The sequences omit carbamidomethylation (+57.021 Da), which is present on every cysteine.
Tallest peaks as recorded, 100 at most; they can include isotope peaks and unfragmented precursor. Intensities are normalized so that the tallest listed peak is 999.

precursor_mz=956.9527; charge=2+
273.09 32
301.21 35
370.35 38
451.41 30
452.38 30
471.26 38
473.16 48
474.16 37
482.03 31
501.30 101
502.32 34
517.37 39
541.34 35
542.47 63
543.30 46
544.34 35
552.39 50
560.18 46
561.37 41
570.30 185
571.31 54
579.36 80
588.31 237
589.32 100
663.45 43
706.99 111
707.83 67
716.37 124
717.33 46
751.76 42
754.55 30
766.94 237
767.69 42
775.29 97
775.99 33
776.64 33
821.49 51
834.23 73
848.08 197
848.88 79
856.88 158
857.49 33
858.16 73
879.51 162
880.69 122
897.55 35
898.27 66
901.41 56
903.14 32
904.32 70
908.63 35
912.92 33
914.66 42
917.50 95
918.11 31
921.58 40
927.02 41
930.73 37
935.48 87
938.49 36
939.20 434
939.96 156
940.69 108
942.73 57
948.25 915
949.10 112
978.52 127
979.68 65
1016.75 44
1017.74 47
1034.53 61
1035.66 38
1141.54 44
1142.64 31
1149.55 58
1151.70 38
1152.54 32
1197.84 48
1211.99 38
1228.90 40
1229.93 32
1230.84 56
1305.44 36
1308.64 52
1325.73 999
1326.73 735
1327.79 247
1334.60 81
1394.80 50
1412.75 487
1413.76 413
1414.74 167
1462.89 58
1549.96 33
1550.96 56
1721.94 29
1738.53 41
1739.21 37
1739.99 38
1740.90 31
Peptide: no peptide assigned
Neutral mass: 1911.891 Da

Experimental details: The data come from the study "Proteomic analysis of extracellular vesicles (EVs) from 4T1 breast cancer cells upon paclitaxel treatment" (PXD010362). organism=Mus musculus. Spectrometer: LTQ Orbitrap Elite. Low-resolution MS/MS; allow 0.5 m/z on fragment masses.